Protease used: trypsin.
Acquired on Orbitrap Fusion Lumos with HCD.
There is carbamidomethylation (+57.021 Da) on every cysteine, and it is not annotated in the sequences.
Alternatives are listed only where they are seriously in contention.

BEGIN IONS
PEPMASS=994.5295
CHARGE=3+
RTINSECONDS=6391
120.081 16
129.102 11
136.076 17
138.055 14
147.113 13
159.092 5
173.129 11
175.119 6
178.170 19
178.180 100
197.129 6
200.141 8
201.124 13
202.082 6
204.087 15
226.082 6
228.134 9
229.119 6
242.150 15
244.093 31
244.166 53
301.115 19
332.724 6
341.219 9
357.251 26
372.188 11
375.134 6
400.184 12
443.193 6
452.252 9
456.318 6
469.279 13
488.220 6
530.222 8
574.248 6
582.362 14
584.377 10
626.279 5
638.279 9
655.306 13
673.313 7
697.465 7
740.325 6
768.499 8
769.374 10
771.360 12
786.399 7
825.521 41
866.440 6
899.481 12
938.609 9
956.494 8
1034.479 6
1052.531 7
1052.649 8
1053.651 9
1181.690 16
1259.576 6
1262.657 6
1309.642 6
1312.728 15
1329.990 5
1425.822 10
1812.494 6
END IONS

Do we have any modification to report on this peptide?
No reportable modification.

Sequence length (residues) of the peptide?
The peptide is 29 residues long.

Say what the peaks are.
{"y1-H2O": 129.102, "y1": 147.113, "internal NI-CO": 200.141, "internal SN": 202.082, "b2-H2O": 226.082, "internal NI": 228.134, "internal QL": 242.150, "b2": 244.093, "y2": 244.166, "b3": 301.115, "internal IQV": 341.219, "y3": 357.251, "a4": 372.188, "internal MEN": 375.134, "b4": 400.184, "internal NAEQ": 443.193, "y4": 456.318, "internal LMEN": 488.220, "b6": 574.248, "y5": 584.377, "b7-H2O": 655.306, "b7": 673.313, "y6": 697.465, "y7": 768.499, "b8-NH3": 769.374, "b8": 786.399, "y8": 825.521, "b9": 899.481, "y9": 938.609, "y10": 1052.649, "y10 isotope": 1053.651, "y11": 1181.690, "y12": 1312.728, "y13": 1425.822}

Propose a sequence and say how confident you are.
NEGVSSVLLGASNAEQLMENIGAIQVLPK
Confidence in the match: near certain
Runners-up: none close

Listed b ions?
b2, b3, b4, b6, b7, b8 and b9.

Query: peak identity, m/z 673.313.
The identity of the m/z 673.313 peak is b7: the first 7 residues (NEGVSSV), charge 1+.